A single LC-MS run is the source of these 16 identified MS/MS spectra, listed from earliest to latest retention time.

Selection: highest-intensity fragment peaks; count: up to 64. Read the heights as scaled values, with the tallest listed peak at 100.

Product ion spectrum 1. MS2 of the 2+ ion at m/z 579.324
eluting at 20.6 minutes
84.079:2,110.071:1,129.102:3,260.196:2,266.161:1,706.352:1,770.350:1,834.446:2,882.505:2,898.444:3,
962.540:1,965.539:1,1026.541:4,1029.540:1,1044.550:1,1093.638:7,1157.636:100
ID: KM[Oxidation]DELHKKL
Assignment confidence: high, 90%
Not ruled out: nothing close
Annotation: 1157.636 -> precursor, 1026.541 -> b8, 898.444 -> b7, 260.196 -> y2, 834.446 -> b7-CH4SO, 882.505 -> y7, 110.071 -> immonium H, 1029.540 -> y8, 962.540 -> b8-CH4SO, 706.352 -> b6-CH4SO, 770.350 -> b6, 965.539 -> y8-CH4SO

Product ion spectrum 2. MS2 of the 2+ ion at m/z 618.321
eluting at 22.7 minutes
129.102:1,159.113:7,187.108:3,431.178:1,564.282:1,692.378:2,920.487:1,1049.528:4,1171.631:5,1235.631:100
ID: SVEDIKAKM[Oxidation]QA
Assignment confidence: high, 90%
Not ruled out: nothing close
Annotation: 1235.631 -> precursor, 159.113 -> a2, 1049.528 -> y9, 187.108 -> b2, 692.378 -> y6, 431.178 -> b4, 920.487 -> y8, 564.282 -> y5

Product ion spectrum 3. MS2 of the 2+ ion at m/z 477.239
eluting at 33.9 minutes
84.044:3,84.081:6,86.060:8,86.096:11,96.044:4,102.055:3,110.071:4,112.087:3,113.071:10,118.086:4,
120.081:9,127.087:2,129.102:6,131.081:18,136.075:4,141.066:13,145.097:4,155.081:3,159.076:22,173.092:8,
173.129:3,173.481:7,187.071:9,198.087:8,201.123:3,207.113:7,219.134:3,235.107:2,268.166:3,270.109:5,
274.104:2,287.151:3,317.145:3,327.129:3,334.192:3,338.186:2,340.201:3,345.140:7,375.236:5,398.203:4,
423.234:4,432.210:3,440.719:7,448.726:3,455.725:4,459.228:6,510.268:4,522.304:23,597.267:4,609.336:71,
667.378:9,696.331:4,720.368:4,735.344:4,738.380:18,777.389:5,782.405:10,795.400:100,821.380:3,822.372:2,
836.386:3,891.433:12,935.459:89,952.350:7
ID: GTGESFRTV
Assignment confidence: very high, 99%
Not ruled out: nothing close
Annotation: 795.400 -> y7, 609.336 -> y5, 522.304 -> y4, 159.076 -> b2, 738.380 -> y6, 131.081 -> a2, 141.066 -> b2-H2O, 120.081 -> immonium F, 187.071 -> int(GE), 198.087 -> b3-H2O, 345.140 -> b4, 207.113 -> int(SF-CO), 375.236 -> y3, 777.389 -> y7-H2O, 398.203 -> y7++, 720.368 -> y6-H2O, 118.086 -> y1, 735.344 -> b7, 317.145 -> a4, 84.044 -> immonium E-H2O, 327.129 -> b4-H2O, 201.123 -> y2-H2O, 112.087 -> immonium R-NH3, 219.134 -> y2, 836.386 -> b8, 102.055 -> immonium E, 448.726 -> y8++, 235.107 -> int(SF), 274.104 -> int(GES)

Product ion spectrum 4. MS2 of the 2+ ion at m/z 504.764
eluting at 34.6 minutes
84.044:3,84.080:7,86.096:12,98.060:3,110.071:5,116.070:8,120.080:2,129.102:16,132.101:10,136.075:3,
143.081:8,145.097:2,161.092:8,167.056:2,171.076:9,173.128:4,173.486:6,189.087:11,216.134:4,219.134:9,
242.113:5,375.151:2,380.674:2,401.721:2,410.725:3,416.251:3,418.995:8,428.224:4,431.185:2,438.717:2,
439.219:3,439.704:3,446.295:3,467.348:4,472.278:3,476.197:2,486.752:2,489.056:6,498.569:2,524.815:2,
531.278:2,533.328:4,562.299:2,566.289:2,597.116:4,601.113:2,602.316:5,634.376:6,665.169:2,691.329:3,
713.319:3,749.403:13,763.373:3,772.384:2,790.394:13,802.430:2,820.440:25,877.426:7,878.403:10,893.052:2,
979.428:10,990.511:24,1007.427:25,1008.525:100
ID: STADTSKVSL
Assignment confidence: very high, 99%
Not ruled out: nothing close
Annotation: 1008.525 -> precursor, 820.440 -> y8, 790.394 -> b8, 749.403 -> y7, 86.096 -> immonium L/I, 189.087 -> b2, 132.101 -> y1, 171.076 -> b2-H2O, 219.134 -> y2, 161.092 -> a2, 84.080 -> immonium K-NH3, 877.426 -> b9, 634.376 -> y6, 242.113 -> b3-H2O, 533.328 -> y5, 691.329 -> b7, 439.219 -> b9++, 446.295 -> y4, 416.251 -> int(TSKV), 410.725 -> y8++, 401.721 -> y8-H2O++, 375.151 -> b4, 802.430 -> y8-H2O, 772.384 -> b8-H2O, 476.197 -> b5

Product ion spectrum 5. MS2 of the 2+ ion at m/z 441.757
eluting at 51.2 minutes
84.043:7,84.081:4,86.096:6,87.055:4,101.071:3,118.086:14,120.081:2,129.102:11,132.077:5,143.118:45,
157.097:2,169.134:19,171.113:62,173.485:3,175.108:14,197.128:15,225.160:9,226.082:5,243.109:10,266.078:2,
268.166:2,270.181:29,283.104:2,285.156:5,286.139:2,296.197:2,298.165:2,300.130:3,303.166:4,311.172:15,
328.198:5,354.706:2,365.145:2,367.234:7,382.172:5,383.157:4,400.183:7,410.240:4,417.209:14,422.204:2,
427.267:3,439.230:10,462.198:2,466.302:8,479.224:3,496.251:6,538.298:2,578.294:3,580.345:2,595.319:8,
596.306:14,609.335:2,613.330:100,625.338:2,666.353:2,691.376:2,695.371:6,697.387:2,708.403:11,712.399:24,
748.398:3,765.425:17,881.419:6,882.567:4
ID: AVVPVNQGV
Assignment confidence: very high, 99%
Not ruled out: nothing close
Annotation: 613.330 -> y6, 171.113 -> b2, 143.118 -> a2, 270.181 -> b3, 712.399 -> y7, 169.134 -> int(VP-CO), 765.425 -> b8, 311.172 -> int(PVN), 197.128 -> int(VP), 118.086 -> y1, 175.108 -> y2, 417.209 -> y4, 596.306 -> y6-NH3, 708.403 -> b7, 243.109 -> int(NQ), 439.230 -> int(PVNQ), 466.302 -> b5, 84.043 -> immonium Q-NH3, 400.183 -> y4-NH3, 367.234 -> b4, 695.371 -> y7-NH3, 496.251 -> int(PVNQG), 285.156 -> y3-H2O, 410.240 -> int(VPVN), 87.055 -> immonium N, 303.166 -> y3, 101.071 -> immonium Q, 300.130 -> int(NQG), 748.398 -> b8-NH3, 286.139 -> y3-NH3, 296.197 -> int(VVP), 580.345 -> b6, 691.376 -> b7-NH3, 157.097 -> y2-H2O

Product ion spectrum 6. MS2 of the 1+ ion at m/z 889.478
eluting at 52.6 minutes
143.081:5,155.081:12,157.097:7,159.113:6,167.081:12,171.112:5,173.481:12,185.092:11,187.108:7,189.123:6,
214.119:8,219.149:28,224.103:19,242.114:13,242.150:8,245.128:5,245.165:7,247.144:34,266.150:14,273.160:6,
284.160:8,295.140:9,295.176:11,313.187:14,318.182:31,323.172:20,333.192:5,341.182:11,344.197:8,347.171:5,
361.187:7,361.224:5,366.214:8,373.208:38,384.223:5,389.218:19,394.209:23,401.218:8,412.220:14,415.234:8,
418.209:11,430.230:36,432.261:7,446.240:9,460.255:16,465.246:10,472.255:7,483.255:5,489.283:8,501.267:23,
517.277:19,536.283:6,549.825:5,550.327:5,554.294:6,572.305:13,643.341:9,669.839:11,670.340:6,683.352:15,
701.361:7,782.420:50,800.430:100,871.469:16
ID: FVAAAGPSVA
Assignment confidence: very high, 99%
Not ruled out: nothing close
Annotation: 800.430 -> b9, 782.420 -> b9-H2O, 373.208 -> y4, 430.230 -> y5, 247.144 -> b2, 318.182 -> b3, 219.149 -> a2, 501.267 -> y6, 517.277 -> b6, 224.103 -> int(GPS-H2O), 389.218 -> b4, 871.469 -> precursor-H2O, 460.255 -> b5, 683.352 -> b8-H2O, 266.150 -> int(PSV-H2O), 313.187 -> int(VAAA), 412.220 -> y5-H2O, 242.114 -> int(GPS), 572.305 -> y7, 155.081 -> int(GP), 167.081 -> int(PS-H2O), 185.092 -> int(PS), 341.182 -> int(GPSV), 643.341 -> y8, 214.119 -> int(AAA), 242.150 -> int(VAA), 489.283 -> a6, 284.160 -> int(PSV), 157.097 -> int(PS-CO), 701.361 -> b8, 432.261 -> a5, 187.108 -> int(SV), 189.123 -> y2, 554.294 -> y7-H2O, 159.113 -> int(SV-CO), 361.224 -> a4, 483.255 -> y6-H2O, 143.081 -> int(AA), 171.112 -> y2-H2O

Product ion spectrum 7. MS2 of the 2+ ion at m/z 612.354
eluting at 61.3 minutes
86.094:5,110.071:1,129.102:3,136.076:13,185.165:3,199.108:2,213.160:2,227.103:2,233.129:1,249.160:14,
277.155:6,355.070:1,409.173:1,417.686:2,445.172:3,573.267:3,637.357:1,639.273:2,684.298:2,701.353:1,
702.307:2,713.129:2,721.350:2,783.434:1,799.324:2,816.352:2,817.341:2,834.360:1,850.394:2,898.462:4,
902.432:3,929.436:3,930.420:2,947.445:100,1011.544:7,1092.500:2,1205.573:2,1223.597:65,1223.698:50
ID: VLLDSEGHIKL
Assignment confidence: high, 90%
Not ruled out: nothing close
Annotation: 1223.698 -> precursor, 1011.544 -> y9, 86.094 -> immonium L/I, 898.462 -> y8, 185.165 -> a2, 213.160 -> b2, 783.434 -> y7, 110.071 -> immonium H

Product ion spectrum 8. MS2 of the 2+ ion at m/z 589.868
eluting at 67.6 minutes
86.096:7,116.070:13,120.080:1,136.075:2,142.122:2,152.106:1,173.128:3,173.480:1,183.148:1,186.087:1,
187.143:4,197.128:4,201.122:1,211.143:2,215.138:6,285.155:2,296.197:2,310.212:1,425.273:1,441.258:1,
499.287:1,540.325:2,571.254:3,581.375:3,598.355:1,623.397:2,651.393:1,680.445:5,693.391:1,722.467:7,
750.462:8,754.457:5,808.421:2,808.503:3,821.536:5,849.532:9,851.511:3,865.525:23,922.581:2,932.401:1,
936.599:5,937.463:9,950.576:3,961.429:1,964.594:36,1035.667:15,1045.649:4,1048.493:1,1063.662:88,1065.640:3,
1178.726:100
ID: LTVGQVRPLVP
Assignment confidence: very high, 99%
Not ruled out: nothing close
Annotation: 1178.726 -> precursor, 1063.662 -> b10, 964.594 -> b9, 865.525 -> y8, 1035.667 -> a10, 116.070 -> y1, 86.096 -> immonium L/I, 215.138 -> b2, 754.457 -> b7, 936.599 -> a9, 680.445 -> y6, 187.143 -> a2, 1045.649 -> b10-H2O, 197.128 -> b2-H2O, 1065.640 -> y10, 808.503 -> y7, 581.375 -> y5, 173.128 -> int(TV-CO), 851.511 -> b8, 296.197 -> b3-H2O, 285.155 -> int(VGQ), 211.143 -> int(PL), 310.212 -> y3-H2O, 425.273 -> y4, 201.122 -> int(TV), 441.258 -> int(GQVR), 499.287 -> b5, 183.148 -> int(PL-CO), 598.355 -> b6, 186.087 -> int(GQ)

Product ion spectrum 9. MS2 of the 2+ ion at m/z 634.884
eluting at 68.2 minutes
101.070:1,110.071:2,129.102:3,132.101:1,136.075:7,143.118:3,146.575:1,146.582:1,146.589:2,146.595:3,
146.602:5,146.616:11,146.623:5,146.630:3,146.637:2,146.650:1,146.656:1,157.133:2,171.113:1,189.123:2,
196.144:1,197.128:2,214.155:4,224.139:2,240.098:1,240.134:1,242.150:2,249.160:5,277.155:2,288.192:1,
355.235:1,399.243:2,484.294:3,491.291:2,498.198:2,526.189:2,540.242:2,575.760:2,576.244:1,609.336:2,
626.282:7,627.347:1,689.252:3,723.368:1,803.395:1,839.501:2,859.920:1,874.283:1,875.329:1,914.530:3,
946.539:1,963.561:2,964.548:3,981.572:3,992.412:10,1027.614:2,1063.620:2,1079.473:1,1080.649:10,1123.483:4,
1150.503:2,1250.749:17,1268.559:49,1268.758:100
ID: QLIEQQKLVGL
Assignment confidence: high, 90%
Not ruled out: nothing close
Annotation: 1268.758 -> precursor, 1080.649 -> b9, 214.155 -> a2, 964.548 -> b8-NH3, 981.572 -> b8, 914.530 -> y8, 242.150 -> b2, 189.123 -> y2, 224.139 -> b2-H2O, 963.561 -> b8-H2O, 1063.620 -> b9-NH3, 1027.614 -> y9, 491.291 -> b8++, 355.235 -> b3, 132.101 -> y1, 101.070 -> a1, 723.368 -> b6-NH3, 171.113 -> y2-H2O, 288.192 -> y3

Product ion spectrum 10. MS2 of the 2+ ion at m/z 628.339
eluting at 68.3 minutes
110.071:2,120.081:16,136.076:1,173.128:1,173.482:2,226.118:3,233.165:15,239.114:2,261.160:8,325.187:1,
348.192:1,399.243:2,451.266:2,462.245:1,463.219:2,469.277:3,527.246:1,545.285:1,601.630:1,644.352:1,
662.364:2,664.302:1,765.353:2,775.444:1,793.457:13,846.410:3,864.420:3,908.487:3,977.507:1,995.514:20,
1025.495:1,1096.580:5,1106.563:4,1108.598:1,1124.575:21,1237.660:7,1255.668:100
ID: FLSDPQVHTVL
Assignment confidence: very high, 99%
Not ruled out: nothing close
Annotation: 1255.668 -> precursor, 1124.575 -> b10, 995.514 -> y9, 120.081 -> immonium F, 233.165 -> a2, 793.457 -> y7, 261.160 -> b2, 1096.580 -> a10, 1106.563 -> b10-H2O, 226.118 -> int(PQ), 469.277 -> y4, 908.487 -> y8, 110.071 -> immonium H, 662.364 -> int(PQVHTV), 239.114 -> int(HT), 451.266 -> y4-H2O, 463.219 -> b4, 977.507 -> y9-H2O, 775.444 -> y7-H2O, 1108.598 -> y10, 325.187 -> int(PQV), 348.192 -> b3, 462.245 -> int(PQVH)

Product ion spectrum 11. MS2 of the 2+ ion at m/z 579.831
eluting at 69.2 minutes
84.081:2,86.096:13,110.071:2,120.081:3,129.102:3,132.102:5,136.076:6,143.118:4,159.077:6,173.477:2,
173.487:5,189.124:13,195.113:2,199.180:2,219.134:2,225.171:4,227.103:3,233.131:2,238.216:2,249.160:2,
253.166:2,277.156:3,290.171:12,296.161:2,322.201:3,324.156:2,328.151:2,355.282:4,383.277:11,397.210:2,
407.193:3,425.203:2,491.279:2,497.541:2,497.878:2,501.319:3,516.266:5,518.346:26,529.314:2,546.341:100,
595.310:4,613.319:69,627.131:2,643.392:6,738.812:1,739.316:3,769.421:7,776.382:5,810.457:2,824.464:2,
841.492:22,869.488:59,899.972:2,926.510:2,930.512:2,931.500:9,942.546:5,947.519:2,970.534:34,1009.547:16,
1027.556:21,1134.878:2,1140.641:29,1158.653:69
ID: RLLYPPETGL
Assignment confidence: very high, 99%
Not ruled out: nothing close
Annotation: 546.341 -> b4, 613.319 -> y6, 1158.653 -> precursor, 869.488 -> b7, 970.534 -> b8, 518.346 -> a4, 841.492 -> a7, 1027.556 -> b9, 1009.547 -> b9-H2O, 86.096 -> immonium L/I, 189.124 -> y2, 290.171 -> y3, 383.277 -> b3, 136.076 -> immonium Y, 643.392 -> b5, 159.077 -> int(TG), 132.102 -> y1, 776.382 -> y7, 942.546 -> a8, 516.266 -> y5, 595.310 -> y6-H2O, 355.282 -> a3, 322.201 -> b5++, 227.103 -> int(PE), 277.156 -> int(LY), 425.203 -> int(PPET), 249.160 -> int(LY-CO), 529.314 -> b4-NH3, 324.156 -> int(PPE), 253.166 -> b2-NH3, 328.151 -> int(PET), 195.113 -> int(PP)

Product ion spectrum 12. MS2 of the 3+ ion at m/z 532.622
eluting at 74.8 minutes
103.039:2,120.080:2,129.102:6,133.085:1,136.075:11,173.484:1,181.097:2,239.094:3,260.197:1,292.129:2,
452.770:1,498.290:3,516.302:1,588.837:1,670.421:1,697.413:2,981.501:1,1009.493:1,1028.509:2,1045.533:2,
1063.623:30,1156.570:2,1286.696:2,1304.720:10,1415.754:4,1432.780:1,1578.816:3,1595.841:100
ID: YQQELERELFKL
Assignment confidence: high, 90%
Not ruled out: nothing close
Annotation: 1595.841 -> precursor, 136.075 -> immonium Y, 1304.720 -> y10, 1415.754 -> y11-NH3, 292.129 -> b2, 120.080 -> immonium F, 588.837 -> y9++, 1432.780 -> y11, 260.197 -> y2

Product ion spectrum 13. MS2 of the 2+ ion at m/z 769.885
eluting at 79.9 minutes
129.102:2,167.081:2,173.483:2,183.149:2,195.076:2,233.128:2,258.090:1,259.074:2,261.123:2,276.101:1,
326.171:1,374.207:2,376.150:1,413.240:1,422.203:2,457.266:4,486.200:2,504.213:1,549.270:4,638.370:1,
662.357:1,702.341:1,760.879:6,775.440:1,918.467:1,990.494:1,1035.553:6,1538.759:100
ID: QM[Oxidation]LDPYLIKGMDV
Assignment confidence: high, 90%
Not ruled out: nothing close
Annotation: 1538.759 -> precursor, 760.879 -> precursor-H2O++, 1035.553 -> y9, 549.270 -> y5, 259.074 -> b2-NH3, 486.200 -> b4-H2O, 276.101 -> b2, 258.090 -> b2-H2O, 504.213 -> b4, 662.357 -> y6, 990.494 -> b8, 775.440 -> y7, 702.341 -> b12-H2O++

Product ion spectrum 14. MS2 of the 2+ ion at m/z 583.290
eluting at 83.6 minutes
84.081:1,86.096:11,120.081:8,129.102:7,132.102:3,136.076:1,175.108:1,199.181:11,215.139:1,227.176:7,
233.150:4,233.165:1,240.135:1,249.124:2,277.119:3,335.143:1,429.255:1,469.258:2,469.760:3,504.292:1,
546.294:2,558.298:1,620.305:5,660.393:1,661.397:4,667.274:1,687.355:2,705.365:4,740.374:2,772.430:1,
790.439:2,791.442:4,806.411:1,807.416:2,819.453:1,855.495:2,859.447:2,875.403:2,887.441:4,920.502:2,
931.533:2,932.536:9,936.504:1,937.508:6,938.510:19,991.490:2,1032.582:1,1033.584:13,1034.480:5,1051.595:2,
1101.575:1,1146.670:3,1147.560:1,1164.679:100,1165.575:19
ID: IIHDGFGFM[Oxidation]L
Assignment confidence: high, 90%
Not ruled out: nothing close
Annotation: 1165.575 -> precursor, 86.096 -> immonium L/I, 199.181 -> a2, 120.081 -> immonium F, 227.176 -> b2, 1034.480 -> b9, 887.441 -> b8, 132.102 -> y1, 740.374 -> b7, 859.447 -> a8, 875.403 -> y8-CH4SO, 215.139 -> y2-CH4SO

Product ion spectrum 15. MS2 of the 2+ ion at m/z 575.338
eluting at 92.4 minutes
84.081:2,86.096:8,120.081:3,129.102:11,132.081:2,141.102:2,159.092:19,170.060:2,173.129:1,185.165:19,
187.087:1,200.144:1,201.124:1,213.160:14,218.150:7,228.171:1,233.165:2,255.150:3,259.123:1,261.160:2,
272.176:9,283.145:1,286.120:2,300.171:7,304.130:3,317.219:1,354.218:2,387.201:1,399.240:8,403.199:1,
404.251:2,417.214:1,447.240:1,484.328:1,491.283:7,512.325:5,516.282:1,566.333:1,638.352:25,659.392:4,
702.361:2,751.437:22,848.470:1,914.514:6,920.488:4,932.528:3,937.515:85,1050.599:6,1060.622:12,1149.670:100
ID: VLWLFSSVKA
Assignment confidence: very high, 99%
Not ruled out: nothing close
Annotation: 1149.670 -> precursor, 937.515 -> y8, 638.352 -> y6, 751.437 -> y7, 185.165 -> a2, 159.092 -> immonium W, 213.160 -> b2, 1060.622 -> b9, 272.176 -> int(LW-CO), 86.096 -> immonium L/I, 399.240 -> b3, 300.171 -> int(LW), 491.283 -> y5, 218.150 -> y2, 914.514 -> b8-H2O, 1050.599 -> y9, 512.325 -> b4, 659.392 -> b5, 920.488 -> y8-NH3, 120.081 -> immonium F, 932.528 -> b8, 404.251 -> y4, 233.165 -> int(LF-CO), 84.081 -> immonium K-NH3, 261.160 -> int(LF), 228.171 -> int(VK), 317.219 -> y3, 201.124 -> y2-NH3, 447.240 -> int(WLF), 566.333 -> precursor-H2O++, 484.328 -> a4

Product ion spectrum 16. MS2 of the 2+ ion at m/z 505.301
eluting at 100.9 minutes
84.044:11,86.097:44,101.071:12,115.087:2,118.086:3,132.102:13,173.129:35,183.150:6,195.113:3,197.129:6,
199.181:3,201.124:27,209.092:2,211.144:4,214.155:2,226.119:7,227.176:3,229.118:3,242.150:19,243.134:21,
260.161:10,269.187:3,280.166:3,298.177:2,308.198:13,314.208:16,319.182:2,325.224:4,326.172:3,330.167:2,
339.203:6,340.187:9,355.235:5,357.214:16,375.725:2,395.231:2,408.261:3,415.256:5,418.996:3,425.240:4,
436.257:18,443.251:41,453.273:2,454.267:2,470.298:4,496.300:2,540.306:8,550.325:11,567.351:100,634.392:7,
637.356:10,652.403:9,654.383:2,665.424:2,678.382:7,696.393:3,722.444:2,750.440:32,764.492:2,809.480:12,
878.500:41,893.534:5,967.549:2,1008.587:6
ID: SLLEPPLQL
Assignment confidence: very high, 99%
Not ruled out: nothing close
Annotation: 567.351 -> y5, 86.097 -> immonium L/I, 443.251 -> b4, 878.500 -> b8, 173.129 -> a2, 750.440 -> b7, 201.124 -> b2, 243.134 -> y2-NH3, 242.150 -> y2-H2O, 436.257 -> int(PPLQ), 314.208 -> b3, 132.102 -> y1, 308.198 -> int(PPL), 101.071 -> immonium Q, 809.480 -> y7, 84.044 -> immonium E-H2O, 550.325 -> y5-NH3, 260.161 -> y2, 637.356 -> b6, 340.187 -> int(LEP), 540.306 -> b5, 678.382 -> y6-H2O, 183.150 -> int(PL-CO), 339.203 -> int(PLQ), 355.235 -> y3-H2O, 415.256 -> a4, 425.240 -> b4-H2O, 470.298 -> y4, 211.144 -> int(PL), 696.393 -> y6, 195.113 -> int(PP), 199.181 -> int(LL-CO), 227.176 -> int(LL), 496.300 -> precursor-H2O++, 453.273 -> y4-NH3, 722.444 -> a7

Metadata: Organism(s): Homo sapiens. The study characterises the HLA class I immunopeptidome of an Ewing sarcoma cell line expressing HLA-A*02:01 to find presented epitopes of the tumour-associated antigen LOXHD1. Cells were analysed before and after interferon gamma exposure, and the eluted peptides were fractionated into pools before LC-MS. Sample details: run type: fraction series; strain: SK-N-MC expressing HLA-A*02:01; material: cells; health: Ewing sarcoma; treatment: untreated; extract: HLA class I peptides (bb7.2 immunoprecipitation); fraction: 3. Take into account that no protease digestion was applied to these peptides. The peptides were measured on Orbitrap Fusion.